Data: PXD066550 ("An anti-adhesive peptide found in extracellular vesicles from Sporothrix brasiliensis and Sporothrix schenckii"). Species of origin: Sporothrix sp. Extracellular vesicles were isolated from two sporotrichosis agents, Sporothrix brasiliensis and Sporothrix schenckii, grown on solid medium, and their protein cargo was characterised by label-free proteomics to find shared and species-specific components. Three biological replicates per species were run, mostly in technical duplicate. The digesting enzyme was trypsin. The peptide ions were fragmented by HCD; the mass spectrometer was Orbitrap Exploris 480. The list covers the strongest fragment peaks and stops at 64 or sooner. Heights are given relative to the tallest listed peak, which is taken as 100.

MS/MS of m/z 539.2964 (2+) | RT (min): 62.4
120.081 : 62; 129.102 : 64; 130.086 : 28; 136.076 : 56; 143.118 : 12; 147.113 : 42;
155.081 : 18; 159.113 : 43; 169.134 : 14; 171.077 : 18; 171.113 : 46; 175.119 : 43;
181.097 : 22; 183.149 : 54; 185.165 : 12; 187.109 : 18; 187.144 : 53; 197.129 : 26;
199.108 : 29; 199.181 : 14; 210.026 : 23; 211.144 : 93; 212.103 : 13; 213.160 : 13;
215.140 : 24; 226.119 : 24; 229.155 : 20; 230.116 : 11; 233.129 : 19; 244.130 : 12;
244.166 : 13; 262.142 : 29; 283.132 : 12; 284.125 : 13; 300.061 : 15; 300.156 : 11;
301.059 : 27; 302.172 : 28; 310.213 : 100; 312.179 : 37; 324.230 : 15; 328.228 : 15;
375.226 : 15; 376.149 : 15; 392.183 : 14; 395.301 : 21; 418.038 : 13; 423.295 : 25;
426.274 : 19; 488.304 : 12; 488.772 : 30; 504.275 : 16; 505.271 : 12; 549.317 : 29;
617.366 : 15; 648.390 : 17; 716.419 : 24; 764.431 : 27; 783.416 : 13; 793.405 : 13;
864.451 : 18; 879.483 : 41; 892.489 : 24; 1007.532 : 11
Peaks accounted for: 129.102 y1-H2O; 136.076 Imm-Y; 171.113 a2; 147.113 y1; 879.483 y7; 488.772 y8++; 199.108 b2; 262.142 y2; 130.086 y1-NH3; 716.419 y6; 181.097 b2-H2O; 375.226 y3; 376.149 internal PYD; 392.183 internal YDI; 488.304 y4; 244.130 y2-H2O
Top hit: TPYDIIIDK - near certain
Calculated mass: 1076.5754 Da
Share of listed intensity explained: 29%
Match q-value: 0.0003
Precursor neutral mass: 1076.578 Da
Residues the ladder does not order: D4-I5